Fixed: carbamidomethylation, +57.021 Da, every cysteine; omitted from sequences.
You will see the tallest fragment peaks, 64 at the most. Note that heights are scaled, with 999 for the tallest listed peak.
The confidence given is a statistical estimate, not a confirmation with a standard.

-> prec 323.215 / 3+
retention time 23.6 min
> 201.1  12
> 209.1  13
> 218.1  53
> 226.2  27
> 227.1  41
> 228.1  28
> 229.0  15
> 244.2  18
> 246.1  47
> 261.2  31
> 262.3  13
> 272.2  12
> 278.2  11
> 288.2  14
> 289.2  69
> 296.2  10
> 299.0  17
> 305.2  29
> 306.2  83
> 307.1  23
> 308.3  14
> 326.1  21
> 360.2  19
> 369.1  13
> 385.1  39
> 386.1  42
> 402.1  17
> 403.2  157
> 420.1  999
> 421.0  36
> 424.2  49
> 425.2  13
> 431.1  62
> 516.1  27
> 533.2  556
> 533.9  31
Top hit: KPVVLAVNK [very strong, 99%]
Modifications: none; Chemical formula: C45H82N12O11; Theoretical neutral mass: 966.6226 Da; Intensity explained: 50%; Backbone bonds with an ion: 5 of 8; Protein match: GTPase Der (der, P50743); Protein positions: 112-120; Neutral mass: 966.623 Da; Order not shown by the fragments: A6-V7, N8-K9
Peak labels: y2+ 261.2 | y4+ 431.1 | y8++ 420.1 | b2+ 226.2 | b4+ 424.2 | b8-NH3++ 403.2 | b4+ isotope 425.2

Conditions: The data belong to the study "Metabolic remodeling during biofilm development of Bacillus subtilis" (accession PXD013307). The sample was sourced from Bacillus subtilis subsp. subtilis NCIB 3610 = ATCC 6051 = DSM 10. The peptides come from proteins digested with trypsin. Fragmentation | HCD. Low-resolution MS/MS; allow 0.5 m/z on fragment masses.